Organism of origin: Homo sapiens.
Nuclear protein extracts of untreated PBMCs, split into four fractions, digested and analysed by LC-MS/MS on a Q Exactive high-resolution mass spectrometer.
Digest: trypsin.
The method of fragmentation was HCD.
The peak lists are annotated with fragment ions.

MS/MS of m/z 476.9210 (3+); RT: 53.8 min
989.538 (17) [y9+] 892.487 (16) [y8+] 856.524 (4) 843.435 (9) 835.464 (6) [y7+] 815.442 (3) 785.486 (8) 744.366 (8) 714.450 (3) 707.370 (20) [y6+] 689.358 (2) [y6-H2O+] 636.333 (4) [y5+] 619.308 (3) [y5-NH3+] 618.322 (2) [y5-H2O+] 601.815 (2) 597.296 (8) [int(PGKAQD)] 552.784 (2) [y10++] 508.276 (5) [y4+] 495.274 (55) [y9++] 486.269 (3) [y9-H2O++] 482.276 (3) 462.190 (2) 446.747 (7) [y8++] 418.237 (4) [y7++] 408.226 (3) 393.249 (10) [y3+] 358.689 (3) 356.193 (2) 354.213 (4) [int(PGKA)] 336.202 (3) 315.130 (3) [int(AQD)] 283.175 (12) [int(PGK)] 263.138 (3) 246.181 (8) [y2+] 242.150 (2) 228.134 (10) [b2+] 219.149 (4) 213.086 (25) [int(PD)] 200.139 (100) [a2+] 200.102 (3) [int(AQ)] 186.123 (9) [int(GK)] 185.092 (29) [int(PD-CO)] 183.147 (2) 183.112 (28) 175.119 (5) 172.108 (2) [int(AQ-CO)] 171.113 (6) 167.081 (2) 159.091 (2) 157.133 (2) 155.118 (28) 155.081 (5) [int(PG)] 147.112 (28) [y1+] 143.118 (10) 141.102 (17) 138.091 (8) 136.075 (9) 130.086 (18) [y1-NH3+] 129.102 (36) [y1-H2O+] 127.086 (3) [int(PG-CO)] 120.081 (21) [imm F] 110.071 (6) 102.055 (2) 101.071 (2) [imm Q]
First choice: NLPDPGKAQDFVK, 0.99
Modifications: none | Chemical formula: C64H101N17O20 | Calculated monoisotopic mass: 1427.7409 Da | Error: +0.2 ppm | Protein: Sister chromatid cohesion protein PDS5 homolog A (PDS5A, Q29RF7) | Measured neutral mass: 1427.741 Da | Residues whose order the peaks leave open: N1-L2